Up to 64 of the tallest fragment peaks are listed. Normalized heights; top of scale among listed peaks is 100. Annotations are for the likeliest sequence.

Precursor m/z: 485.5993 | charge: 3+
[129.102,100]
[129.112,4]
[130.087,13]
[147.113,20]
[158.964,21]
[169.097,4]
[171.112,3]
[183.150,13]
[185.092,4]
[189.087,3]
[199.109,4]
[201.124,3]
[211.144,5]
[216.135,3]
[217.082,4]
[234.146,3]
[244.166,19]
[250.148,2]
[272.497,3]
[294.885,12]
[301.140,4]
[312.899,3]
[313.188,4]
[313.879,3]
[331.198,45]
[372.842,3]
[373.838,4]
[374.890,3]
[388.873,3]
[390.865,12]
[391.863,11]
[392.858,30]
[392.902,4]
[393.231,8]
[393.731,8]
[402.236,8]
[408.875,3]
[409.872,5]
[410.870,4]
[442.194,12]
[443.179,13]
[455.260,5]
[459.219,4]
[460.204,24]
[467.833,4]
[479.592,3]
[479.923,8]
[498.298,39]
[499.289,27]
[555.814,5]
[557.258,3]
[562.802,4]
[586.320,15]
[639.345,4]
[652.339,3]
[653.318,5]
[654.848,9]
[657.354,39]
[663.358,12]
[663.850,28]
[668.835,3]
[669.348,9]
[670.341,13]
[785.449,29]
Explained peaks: 129.102 [y1-18] | 130.087 [y1-17] | 147.113 [y1] | 169.097 [internal PA] | 183.150 [internal PI-28] | 185.092 [internal SP] | 189.087 [internal SE-28] | 199.109 [b2-17] | 211.144 [internal PI] | 216.135 [b2] | 217.082 [internal SE] | 234.146 [y2] | 250.148 [y5^2] | 313.188 [y3-18] | 331.198 [y3] | 393.231 [y8^2] | 393.731 [y8^2+i] | 402.236 [y4] | 442.194 [b4-18] | 443.179 [b4-17] | 460.204 [b4] | 479.592 [prec-18^3] | 479.923 [prec-17^3] | 498.298 [y10^2] | 499.289 [y5] | 555.814 [y11^2] | 557.258 [b5] | 562.802 [b11^2] | 586.320 [y6] | 639.345 [y7-18] | 652.339 [b6-18] | 653.318 [b6-17] | 654.848 [b13^2] | 657.354 [y7] | 663.850 [y13^2] | 670.341 [b6] | 785.449 [y8]
Likeliest peptide: KSEN(deam)PIKASPAPSK
Match probability: 99%
Other contenders: none in contention
Modified residues: deamidation on N4
Theoretical neutral mass: 1453.7777 Da
Error: -1.1 ppm
Intensity explained: 74%
Backbone bonds with an ion: 13 of 13
Stretches of unproven order: none

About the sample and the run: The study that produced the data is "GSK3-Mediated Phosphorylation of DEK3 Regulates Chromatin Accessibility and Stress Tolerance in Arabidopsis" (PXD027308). The sample comes from Arabidopsis thaliana. Experimental condition: material: seedling nuclei; time: 10 days old; genotype: DEK3 T313D-GFP (phospho-mimic); treatment: GFP immunoprecipitation; extract: anti-GFP pull-down of cross-linked nuclear extract. The digest was prepared with trypsin. Mass spectrometer: Q Exactive. Fragmentation method: HCD.